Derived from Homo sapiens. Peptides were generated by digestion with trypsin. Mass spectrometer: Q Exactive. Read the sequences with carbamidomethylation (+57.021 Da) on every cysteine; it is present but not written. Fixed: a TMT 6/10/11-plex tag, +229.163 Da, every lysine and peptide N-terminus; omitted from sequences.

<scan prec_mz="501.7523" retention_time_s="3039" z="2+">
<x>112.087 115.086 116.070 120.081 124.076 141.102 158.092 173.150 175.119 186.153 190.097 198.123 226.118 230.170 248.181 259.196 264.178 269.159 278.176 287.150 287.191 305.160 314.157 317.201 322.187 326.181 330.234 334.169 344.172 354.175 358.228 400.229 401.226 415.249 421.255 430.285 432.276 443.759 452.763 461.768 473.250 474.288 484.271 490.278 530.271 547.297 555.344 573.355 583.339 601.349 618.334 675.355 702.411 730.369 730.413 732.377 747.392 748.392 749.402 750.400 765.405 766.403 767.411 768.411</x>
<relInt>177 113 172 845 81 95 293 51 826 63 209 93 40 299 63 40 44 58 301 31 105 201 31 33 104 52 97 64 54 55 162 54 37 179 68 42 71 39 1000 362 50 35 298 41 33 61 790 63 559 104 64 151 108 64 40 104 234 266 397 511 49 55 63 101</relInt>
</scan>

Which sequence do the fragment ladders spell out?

The uncharged mass of the precursor at m/z 501.7523 (2+) is 1001.490 Da.

The y ladder begins at 19.018 (water plus a proton) and is read from the C-terminus:
y1 175.119: +156.101 = R
y2 322.187: +147.068 = F
y3 421.255: +99.068 = V
Whole peptide (MH+) minus the last y ion: 581.24 = a gap, not read here

The b-ion series, read from the N-terminus, with a start of 1.007 (one proton):
b1 287.191: +286.184 = G with the terminal +229.16
b2 358.228: +71.037 = A
b3 415.249: +57.021 = G

Joining the ladders at b 415.249 and y 421.255: 167.00 = S(+79.97)

The spectrum is assigned to GAGS(ph)VFR, calculated mass 1001.490 Da.

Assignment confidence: firm, 99%
Identified fragments: [(175.119, "y1"), (322.187, "y2"), (421.255, "y3"), (287.191, "b1"), (358.228, "b2"), (415.249, "b3"), (158.092, "y1-NH3"), (305.160, "y2-NH3"), (490.278, "y4-H3PO4"), (547.297, "y5-H3PO4"), (618.334, "y6-H3PO4"), (484.271, "b4-H3PO4"), (583.339, "b5-H3PO4"), (730.413, "b6-H3PO4"), (259.196, "a1"), (330.234, "a2"), (452.763, "precursor-H3PO4²⁺"), (112.087, "immonium R-NH3"), (120.081, "immonium F"), (230.170, "tag ion")]